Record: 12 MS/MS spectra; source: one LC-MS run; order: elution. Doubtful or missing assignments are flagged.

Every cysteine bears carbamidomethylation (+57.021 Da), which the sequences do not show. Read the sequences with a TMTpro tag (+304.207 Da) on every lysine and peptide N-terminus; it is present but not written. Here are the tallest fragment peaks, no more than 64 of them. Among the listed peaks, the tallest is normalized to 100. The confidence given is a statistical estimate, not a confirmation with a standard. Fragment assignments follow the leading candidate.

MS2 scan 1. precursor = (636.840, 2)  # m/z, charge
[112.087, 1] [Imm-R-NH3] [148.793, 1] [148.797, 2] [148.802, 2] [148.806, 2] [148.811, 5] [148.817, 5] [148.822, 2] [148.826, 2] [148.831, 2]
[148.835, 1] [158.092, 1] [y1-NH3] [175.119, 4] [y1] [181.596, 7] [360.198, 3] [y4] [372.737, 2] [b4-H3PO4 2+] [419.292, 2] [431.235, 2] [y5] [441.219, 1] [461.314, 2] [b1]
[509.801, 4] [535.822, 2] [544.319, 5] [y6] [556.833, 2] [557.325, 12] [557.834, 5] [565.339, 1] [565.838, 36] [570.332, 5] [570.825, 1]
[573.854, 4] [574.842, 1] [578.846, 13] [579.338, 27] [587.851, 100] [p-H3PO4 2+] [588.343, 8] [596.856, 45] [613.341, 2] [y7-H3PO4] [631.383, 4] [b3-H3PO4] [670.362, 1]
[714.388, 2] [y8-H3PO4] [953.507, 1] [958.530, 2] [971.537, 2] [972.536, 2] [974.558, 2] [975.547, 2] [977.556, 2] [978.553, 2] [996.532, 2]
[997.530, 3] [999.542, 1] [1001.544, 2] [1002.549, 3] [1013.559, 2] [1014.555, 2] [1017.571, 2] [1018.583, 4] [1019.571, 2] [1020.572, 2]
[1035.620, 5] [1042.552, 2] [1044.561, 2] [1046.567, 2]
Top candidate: RTS(ph)LAGAGR, 90% / RT(ph)SLAGAGR, 10%
Calculated monoisotopic mass: 1271.6672 Da | Matched intensity: 34% | Measured neutral mass: 1271.665 Da

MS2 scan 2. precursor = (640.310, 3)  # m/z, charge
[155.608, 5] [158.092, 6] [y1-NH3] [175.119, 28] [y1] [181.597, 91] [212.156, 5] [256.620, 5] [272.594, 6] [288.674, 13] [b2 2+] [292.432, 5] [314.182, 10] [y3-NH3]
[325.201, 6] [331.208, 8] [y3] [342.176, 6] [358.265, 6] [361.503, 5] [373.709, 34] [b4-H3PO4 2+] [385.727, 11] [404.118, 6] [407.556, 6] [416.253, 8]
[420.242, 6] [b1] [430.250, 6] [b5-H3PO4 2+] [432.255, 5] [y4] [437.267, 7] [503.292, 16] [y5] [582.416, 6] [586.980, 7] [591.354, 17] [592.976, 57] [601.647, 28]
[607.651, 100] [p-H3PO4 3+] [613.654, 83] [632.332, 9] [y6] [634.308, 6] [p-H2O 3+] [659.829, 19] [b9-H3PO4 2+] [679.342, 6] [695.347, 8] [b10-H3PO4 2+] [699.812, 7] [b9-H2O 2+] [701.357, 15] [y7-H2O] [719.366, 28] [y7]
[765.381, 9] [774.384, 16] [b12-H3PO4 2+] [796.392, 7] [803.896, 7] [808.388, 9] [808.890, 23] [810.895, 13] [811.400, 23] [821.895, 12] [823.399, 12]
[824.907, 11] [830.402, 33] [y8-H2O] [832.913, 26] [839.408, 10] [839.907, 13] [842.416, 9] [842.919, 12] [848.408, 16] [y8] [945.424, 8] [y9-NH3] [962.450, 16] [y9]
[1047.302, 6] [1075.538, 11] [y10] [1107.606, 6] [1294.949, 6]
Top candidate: DRTS(ph)LNESEATGVR, 70% / DRT(ph)SLNESEATGVR, 25%
Measured neutral mass: 1917.908 Da

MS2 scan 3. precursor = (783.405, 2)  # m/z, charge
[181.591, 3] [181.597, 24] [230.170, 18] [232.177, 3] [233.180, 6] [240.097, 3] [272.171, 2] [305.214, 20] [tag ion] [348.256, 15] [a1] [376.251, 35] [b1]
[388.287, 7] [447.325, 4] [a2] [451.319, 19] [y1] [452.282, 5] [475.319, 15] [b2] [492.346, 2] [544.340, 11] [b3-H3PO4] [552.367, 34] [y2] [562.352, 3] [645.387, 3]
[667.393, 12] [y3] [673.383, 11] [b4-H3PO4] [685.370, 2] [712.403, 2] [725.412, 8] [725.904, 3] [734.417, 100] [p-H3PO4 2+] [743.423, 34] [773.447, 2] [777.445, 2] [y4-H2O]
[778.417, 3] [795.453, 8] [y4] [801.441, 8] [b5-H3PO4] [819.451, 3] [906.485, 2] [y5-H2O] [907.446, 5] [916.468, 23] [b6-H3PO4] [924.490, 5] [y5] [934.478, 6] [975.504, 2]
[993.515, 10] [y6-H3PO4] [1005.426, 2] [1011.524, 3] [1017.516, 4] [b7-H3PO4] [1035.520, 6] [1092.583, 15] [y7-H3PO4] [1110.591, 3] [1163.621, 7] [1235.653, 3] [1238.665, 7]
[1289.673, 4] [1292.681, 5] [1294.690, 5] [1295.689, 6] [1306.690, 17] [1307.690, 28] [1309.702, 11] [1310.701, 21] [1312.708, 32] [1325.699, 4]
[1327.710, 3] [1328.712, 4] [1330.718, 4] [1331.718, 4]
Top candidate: AVS(ph)EQDTK, 99%
Calculated monoisotopic mass: 1564.7995 Da | Matched intensity: 52% | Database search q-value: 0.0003 | Measured neutral mass: 1564.795 Da

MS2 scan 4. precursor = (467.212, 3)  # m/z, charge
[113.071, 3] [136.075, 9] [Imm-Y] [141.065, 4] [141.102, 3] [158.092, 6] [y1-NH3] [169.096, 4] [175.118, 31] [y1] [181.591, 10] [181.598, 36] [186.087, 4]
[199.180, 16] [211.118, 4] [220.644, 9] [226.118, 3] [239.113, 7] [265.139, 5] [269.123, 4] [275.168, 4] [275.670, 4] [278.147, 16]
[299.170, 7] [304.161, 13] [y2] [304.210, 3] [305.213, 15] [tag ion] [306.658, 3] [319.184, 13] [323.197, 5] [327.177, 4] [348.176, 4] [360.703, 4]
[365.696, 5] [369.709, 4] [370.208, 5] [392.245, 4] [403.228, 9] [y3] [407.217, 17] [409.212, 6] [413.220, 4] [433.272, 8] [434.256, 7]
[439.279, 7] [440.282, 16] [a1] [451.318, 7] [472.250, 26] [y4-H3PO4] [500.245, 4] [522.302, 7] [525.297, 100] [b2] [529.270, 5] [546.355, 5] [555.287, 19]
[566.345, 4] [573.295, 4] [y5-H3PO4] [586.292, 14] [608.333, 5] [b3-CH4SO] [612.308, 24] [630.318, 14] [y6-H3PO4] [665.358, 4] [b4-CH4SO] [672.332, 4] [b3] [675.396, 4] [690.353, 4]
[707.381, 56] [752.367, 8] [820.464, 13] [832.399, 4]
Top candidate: YGM(ox)GTS(ph)VER, 95%
Calculated monoisotopic mass: 1398.6175 Da | Matched intensity: 38% | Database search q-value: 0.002 | Measured neutral mass: 1398.614 Da

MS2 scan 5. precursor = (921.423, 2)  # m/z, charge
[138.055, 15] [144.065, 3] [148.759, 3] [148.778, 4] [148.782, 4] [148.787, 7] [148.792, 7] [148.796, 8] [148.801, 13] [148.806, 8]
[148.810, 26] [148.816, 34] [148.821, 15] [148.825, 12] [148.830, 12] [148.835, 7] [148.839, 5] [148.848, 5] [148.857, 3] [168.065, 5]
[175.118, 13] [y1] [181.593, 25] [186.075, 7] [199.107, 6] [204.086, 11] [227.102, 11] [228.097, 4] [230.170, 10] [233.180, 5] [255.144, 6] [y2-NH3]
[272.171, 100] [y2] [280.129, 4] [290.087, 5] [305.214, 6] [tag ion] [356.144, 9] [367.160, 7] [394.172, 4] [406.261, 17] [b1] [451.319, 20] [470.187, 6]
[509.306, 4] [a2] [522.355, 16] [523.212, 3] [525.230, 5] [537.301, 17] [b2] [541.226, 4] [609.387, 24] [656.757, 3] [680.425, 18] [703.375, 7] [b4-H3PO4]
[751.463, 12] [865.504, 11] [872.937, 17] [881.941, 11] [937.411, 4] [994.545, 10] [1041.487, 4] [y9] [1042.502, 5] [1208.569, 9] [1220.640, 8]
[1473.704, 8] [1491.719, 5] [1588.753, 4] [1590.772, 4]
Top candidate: TMPS(ph)PQAETQDPR, 90%
Calculated monoisotopic mass: 1840.8351 Da | Matched intensity: 26% | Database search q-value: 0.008 | Measured neutral mass: 1840.831 Da

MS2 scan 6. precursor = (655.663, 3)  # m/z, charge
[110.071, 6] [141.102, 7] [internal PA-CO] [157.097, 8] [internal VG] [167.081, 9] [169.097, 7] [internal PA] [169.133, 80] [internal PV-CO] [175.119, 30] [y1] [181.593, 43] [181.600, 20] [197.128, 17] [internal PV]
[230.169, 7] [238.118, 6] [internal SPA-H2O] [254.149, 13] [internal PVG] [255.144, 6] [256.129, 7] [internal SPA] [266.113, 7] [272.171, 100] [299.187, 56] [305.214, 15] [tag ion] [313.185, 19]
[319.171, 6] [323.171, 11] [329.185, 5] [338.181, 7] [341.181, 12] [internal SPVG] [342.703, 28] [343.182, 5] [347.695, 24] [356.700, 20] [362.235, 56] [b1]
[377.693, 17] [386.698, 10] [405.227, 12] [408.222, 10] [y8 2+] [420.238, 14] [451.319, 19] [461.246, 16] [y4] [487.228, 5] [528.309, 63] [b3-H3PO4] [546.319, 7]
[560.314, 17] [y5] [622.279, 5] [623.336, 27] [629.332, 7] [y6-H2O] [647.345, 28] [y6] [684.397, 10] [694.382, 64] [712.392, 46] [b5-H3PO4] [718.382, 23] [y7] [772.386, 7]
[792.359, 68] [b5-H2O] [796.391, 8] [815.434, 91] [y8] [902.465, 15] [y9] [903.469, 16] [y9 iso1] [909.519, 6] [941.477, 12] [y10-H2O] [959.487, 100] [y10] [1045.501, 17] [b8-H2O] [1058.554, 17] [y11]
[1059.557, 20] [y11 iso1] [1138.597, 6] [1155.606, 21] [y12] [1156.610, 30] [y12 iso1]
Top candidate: GPS(ph)PSPVGSPASVAQSR, 85% / GPSPS(ph)PVGSPASVAQSR, 15%
Calculated monoisotopic mass: 1963.9689 Da | Matched intensity: 59% | Measured neutral mass: 1963.967 Da

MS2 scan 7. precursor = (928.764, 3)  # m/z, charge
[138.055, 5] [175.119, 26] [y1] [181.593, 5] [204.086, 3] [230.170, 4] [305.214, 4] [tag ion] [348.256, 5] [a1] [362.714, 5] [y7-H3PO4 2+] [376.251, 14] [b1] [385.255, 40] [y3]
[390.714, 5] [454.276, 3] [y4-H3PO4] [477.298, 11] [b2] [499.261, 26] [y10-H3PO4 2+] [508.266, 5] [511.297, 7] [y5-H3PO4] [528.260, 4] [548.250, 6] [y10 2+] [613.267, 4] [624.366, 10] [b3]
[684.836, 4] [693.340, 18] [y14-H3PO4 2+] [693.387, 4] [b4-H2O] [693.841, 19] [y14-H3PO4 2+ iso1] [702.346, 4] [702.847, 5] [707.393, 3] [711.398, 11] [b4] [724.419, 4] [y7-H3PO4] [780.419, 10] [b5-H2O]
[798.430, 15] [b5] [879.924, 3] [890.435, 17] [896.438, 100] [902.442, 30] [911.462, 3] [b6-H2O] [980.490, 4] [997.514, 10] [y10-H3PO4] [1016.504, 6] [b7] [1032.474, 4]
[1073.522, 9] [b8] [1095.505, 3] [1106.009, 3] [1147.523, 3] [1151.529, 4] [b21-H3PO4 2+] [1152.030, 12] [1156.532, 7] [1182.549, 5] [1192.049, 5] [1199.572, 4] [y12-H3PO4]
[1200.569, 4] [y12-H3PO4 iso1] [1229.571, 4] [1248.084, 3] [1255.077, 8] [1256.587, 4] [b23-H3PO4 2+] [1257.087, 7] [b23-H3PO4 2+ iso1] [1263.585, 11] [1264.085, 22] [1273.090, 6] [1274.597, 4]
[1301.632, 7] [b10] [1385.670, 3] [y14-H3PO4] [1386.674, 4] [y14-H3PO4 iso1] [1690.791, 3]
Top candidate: ATFSSMSGLDSVSDSGEGRGS(ph)PLR, 99%
Calculated monoisotopic mass: 2783.2758 Da | Matched intensity: 49% | Measured neutral mass: 2783.270 Da

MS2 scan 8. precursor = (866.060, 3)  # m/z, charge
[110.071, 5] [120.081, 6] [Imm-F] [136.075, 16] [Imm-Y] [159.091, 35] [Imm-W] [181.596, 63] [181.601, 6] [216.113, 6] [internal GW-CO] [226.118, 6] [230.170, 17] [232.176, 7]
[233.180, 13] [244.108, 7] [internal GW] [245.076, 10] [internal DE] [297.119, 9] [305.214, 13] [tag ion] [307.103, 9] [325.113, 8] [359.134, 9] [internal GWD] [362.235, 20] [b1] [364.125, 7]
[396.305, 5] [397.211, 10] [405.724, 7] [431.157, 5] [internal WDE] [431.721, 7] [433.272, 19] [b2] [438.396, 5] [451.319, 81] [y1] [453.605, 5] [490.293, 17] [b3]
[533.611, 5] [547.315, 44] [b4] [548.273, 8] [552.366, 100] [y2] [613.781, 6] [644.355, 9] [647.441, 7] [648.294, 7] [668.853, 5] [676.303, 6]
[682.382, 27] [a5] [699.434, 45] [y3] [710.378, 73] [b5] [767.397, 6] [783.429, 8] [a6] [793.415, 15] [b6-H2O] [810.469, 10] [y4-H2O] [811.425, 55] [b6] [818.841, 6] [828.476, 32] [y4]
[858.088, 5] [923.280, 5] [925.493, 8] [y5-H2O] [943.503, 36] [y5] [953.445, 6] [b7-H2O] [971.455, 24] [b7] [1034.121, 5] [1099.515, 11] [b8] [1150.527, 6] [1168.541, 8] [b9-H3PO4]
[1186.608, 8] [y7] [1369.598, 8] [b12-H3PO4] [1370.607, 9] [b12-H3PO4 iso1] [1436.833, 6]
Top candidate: GAGGYTCQS(ph)GSGWDEFTK, 55% / GAGGYTCQSGS(ph)GWDEFTK, 45%
Measured neutral mass: 2595.158 Da

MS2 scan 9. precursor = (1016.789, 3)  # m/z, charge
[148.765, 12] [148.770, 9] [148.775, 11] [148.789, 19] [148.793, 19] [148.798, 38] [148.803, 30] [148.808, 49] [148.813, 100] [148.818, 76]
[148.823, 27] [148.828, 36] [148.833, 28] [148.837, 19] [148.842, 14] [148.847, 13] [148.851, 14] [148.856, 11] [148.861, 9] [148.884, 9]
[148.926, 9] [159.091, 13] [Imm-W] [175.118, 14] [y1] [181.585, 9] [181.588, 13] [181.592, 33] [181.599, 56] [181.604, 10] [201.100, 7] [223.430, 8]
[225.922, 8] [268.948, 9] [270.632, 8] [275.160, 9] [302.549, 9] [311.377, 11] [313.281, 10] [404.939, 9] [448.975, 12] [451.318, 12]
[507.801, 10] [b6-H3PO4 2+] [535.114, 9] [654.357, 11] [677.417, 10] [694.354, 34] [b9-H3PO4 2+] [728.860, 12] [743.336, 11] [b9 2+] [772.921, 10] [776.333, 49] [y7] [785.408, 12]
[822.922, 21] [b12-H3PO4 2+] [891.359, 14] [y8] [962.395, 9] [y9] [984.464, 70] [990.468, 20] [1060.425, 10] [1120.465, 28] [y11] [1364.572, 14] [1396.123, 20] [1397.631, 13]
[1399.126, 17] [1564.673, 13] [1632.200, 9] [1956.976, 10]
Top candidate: LERLES(ph)EEDSIGWGTADCGPEASR, 90%
Calculated monoisotopic mass: 3047.3504 Da | Matched intensity: 16% | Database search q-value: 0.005 | Measured neutral mass: 3047.345 Da

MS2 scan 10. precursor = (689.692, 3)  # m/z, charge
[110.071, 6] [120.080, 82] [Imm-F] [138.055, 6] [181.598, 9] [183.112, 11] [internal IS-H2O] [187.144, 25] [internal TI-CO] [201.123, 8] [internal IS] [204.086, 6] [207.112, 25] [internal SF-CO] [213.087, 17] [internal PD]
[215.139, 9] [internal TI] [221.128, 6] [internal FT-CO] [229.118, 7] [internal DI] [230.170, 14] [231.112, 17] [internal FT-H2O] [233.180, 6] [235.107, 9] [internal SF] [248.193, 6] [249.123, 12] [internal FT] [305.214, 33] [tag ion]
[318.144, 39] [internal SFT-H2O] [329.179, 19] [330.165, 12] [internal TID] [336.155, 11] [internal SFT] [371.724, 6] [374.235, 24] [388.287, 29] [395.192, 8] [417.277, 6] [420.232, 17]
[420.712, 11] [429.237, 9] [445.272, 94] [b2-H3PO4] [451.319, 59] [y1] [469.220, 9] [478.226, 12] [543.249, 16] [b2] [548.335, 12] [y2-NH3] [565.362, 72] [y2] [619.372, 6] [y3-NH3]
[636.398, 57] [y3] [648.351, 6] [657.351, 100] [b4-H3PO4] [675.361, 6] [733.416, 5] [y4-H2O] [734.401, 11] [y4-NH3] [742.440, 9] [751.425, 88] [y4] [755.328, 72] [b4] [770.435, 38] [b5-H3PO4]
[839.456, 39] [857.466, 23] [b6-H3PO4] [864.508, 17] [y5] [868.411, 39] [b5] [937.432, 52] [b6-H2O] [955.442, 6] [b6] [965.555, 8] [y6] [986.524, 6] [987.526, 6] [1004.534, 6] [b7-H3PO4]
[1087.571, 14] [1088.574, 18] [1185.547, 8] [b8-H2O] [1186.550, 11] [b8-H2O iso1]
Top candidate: S(ph)APDISFTIDANK, 99%
Calculated monoisotopic mass: 2066.0582 Da | Matched intensity: 79% | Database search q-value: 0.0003 | Measured neutral mass: 2066.054 Da

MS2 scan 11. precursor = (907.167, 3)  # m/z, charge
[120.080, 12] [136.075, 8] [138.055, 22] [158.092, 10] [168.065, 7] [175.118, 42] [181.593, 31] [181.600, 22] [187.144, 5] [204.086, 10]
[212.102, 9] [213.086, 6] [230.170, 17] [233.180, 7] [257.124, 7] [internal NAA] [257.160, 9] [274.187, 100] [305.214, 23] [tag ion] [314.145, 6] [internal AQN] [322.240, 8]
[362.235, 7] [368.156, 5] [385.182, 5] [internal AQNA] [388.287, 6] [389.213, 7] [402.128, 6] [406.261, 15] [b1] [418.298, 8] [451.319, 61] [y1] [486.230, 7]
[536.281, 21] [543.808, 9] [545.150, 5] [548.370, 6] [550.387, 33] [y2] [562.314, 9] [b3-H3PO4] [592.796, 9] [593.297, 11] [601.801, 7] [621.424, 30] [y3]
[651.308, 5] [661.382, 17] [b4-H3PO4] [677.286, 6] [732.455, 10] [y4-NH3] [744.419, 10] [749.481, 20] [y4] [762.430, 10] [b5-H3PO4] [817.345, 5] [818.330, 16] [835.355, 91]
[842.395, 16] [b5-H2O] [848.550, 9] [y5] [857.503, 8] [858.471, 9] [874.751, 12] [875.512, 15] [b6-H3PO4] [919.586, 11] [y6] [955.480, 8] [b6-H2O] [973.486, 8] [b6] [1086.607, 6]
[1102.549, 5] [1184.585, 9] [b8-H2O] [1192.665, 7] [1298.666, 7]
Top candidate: TSS(ph)VTLQTITAQNAAVQAVK, 60% / TS(ph)SVTLQTITAQNAAVQAVK, 40%
Measured neutral mass: 2718.479 Da

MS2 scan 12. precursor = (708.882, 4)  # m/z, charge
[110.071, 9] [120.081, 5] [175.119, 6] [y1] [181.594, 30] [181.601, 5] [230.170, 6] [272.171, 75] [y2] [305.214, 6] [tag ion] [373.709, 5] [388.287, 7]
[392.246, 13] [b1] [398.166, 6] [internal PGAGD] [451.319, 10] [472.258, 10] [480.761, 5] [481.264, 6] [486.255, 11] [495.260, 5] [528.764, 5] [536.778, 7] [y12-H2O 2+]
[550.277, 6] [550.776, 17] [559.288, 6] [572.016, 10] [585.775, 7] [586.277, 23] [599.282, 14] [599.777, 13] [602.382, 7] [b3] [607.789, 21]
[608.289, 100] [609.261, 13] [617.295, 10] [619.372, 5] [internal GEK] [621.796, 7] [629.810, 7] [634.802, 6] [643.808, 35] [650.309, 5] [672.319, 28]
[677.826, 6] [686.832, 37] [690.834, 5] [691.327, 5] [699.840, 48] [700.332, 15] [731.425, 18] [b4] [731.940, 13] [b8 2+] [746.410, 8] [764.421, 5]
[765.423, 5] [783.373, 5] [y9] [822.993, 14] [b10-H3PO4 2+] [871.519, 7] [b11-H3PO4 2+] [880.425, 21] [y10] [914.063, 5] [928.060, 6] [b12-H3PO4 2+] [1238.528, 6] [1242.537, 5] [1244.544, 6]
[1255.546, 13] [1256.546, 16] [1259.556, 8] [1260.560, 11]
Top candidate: SPLELGEKLS(ph)PLPGGPGAGDPR, 90%
Calculated monoisotopic mass: 2831.5080 Da | Matched intensity: 24% | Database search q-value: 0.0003 | Measured neutral mass: 2831.499 Da

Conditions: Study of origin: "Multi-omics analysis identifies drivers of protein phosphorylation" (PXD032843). The material is from Mus musculus. The study asks which genetic factors drive protein phosphorylation across genetically diverse mice. Heart, kidney and liver from one male and one female mouse of each of 58 Collaborative Cross strains were profiled for proteins, phosphopeptides and transcripts. Phosphorylation QTL were mapped and mediation analysis identified kinases and other regulators. Each run is a TMT multiplex of many mice. Urea lysis, reduction/alkylation, Lys-C/trypsin digestion, TMT16plex (heart, kidney) or TMT11plex (liver) labelling with pooled reference channel, Fe-NTA phosphopeptide enrichment; nanoLC on Orbitrap Eclipse/Lumos, SPS-MS3, FAIMS. The sample: strain: Collaborative Cross strains (mixed in multiplex); material: heart; treatment: fasted 6 hours; extract: Fe-NTA phosphopeptide enrichment; multiplexed samples: male and female mice of 58 Collaborative Cross strains plus pooled reference. Proteolysis: trypsin. Peptides were fragmented with HCD.